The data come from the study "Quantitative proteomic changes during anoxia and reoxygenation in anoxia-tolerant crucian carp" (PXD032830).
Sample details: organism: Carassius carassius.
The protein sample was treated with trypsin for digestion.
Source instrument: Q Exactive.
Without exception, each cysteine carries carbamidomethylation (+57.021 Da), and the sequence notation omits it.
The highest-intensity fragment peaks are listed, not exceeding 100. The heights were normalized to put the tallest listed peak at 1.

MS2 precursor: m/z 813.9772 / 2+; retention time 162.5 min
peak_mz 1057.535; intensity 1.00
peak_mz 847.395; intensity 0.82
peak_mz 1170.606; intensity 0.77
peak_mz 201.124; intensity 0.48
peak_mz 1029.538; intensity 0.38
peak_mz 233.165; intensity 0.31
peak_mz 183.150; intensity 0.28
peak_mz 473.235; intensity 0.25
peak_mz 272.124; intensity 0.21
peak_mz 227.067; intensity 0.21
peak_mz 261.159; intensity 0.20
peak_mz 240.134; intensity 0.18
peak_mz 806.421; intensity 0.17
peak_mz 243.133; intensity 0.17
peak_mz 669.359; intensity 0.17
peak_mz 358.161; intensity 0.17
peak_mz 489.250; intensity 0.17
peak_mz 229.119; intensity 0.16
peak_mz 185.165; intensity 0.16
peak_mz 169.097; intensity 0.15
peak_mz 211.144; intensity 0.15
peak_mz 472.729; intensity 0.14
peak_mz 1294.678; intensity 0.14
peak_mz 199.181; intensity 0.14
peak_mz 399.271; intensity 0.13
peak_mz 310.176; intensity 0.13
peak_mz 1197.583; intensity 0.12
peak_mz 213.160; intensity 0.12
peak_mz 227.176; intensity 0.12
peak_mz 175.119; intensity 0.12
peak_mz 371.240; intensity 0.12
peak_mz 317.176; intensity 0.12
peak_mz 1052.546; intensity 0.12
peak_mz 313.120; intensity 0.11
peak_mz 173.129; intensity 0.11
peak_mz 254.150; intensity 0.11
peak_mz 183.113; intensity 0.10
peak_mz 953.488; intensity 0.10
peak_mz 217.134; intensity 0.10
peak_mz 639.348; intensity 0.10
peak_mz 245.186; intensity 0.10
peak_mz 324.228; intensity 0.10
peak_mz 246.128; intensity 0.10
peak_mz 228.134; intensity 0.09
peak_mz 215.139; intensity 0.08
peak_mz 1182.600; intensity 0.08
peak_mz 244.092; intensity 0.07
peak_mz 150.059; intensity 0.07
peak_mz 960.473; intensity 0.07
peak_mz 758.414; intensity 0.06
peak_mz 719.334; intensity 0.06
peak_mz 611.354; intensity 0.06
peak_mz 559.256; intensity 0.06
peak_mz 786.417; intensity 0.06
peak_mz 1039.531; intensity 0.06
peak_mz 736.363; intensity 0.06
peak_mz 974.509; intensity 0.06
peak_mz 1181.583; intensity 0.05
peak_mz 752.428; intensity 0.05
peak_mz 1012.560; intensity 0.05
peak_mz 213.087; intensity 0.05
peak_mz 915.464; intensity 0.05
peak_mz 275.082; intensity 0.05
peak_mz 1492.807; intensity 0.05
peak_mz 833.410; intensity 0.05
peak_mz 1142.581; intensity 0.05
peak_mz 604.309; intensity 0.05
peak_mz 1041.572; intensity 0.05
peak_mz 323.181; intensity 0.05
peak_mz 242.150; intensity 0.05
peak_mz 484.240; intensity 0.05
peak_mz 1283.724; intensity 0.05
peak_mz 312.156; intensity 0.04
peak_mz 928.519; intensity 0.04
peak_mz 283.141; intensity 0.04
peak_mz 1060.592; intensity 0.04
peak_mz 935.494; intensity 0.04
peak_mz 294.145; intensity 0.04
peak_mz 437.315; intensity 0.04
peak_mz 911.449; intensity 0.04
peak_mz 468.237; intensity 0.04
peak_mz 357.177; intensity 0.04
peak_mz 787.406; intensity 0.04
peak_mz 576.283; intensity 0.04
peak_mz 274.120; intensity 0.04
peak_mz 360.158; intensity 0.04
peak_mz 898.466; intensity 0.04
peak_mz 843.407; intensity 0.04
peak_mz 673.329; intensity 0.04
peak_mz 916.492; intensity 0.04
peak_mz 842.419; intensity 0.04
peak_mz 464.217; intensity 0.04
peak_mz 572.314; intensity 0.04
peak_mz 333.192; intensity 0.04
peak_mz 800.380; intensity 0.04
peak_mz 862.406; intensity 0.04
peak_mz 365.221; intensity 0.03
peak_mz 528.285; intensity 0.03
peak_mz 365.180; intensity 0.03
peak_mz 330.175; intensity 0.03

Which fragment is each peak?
{"y2-H2O": 227.176, "y2": 245.186, "b3": 272.124, "int(PII)": 324.228, "int(FGK)": 333.192, "int(PIIL)": 437.315, "b9-NH3++": 464.217, "b9++": 472.729, "b6": 604.309, "b7": 719.334, "b8": 847.395, "a10": 1029.538, "b10-H2O": 1039.531, "b10": 1057.535, "b11": 1170.606}

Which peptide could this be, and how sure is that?
GDVFGKDQPIILVLL (0.99)

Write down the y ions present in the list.
y2.

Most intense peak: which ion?
m/z 1057.535 is due to b10, that is, the first 10 residues (GDVFGKDQPI), charge 1+.

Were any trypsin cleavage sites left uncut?
It contains 1, located after K6.